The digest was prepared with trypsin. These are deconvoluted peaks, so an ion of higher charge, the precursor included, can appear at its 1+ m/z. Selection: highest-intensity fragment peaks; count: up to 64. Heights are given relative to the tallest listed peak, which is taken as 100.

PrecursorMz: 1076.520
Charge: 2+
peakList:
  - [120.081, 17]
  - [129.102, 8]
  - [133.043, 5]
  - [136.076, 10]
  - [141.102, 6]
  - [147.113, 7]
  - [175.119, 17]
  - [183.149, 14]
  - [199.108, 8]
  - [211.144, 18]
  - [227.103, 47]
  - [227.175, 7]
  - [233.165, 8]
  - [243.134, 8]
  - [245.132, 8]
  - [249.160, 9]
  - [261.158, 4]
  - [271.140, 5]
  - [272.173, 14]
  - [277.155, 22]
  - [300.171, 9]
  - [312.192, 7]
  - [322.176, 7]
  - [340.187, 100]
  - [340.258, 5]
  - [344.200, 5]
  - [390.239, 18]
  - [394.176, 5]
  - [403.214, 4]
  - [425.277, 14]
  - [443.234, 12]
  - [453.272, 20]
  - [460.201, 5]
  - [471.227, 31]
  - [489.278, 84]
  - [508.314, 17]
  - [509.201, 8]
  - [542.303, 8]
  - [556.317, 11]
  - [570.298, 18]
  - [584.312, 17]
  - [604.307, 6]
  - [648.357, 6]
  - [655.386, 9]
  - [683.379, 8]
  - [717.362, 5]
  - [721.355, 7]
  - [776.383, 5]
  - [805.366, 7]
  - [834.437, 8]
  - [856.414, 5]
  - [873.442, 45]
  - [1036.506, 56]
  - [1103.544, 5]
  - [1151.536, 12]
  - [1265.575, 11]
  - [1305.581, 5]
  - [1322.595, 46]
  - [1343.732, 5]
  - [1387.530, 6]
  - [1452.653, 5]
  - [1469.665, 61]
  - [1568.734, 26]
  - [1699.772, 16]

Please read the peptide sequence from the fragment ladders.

The precursor, m/z 1076.520 with charge state 2+, has neutral mass 2151.025 Da.

With water plus a proton (19.018) as the starting point, the y ladder from the C-terminus reads:
y1 175.119: +156.101 = R
y ion 489.278: +314.159 = possibly K + W
y ion 604.307: +115.029 = D
y ion 776.383: +172.076 = possibly A + T
y ion 873.442: +97.059 = P
y ion 1036.506: +163.064 = Y
y ion 1151.536: +115.030 = D
y ion 1265.575: +114.039 = N
y ion 1322.595: +57.020 = G
y ion 1469.665: +147.070 = F
y ion 1568.734: +99.069 = V
y ion 1699.772: +131.038 = M
The whole peptide (MH+) lies 452.26 above the last y ion, matching a gap, left open

The b-ion series, read from the N-terminus, with a start of 1.007 (one proton):
b2 211.144: +210.137 = possibly L/I + P
b3 340.187: +129.043 = E
b4 453.272: +113.085 = L/I
b5 584.312: +131.040 = M
b6 683.379: +99.067 = V

That gives [210.137]ELMVFGNDYP[172.076]D[314.159]R; these steps do not settle the rest. L stands for leucine or isoleucine, which have the same mass.

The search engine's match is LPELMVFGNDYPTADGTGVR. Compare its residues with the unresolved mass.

210.137 Da is LP, whose residues add up to 210.137.
172.076 Da is TA, whose residues add up to 172.085.
314.159 Da is GTGV, whose residues add up to 314.159.
Total: 2151.031 Da calculated, 2151.025 Da from the precursor.

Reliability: 0.99
Labelled peaks: b3+ at 340.187 | y5+ at 489.278 | y14+ at 1469.665 | y10+ at 1036.506 | PE internal at 227.103 | y13+ at 1322.595 | y9+ at 873.442 | PELM internal at 471.227 | y15+ at 1568.734 | b4+ at 453.272 | b2+ at 211.144 | PELMV internal at 570.298 | immonium F at 120.081 | b5+ at 584.312 | y1+ at 175.119 | y16+ at 1699.772 | a2+ at 183.149 | a4+ at 425.277 | y11+ at 1151.536 | y12+ at 1265.575 | a5+ at 556.317 | immonium Y at 136.076 | a6+ at 655.386 | PT internal at 199.108 | b6+ at 683.379 | EL internal at 243.134 | LM internal at 245.132 | b3-H2O+ at 322.176 | a3+ at 312.192 | y6+ at 604.307 | y13-NH3+ at 1305.581 | PELMVF internal at 717.362 | LMV internal at 344.200 | y9-NH3+ at 856.414 | y8+ at 776.383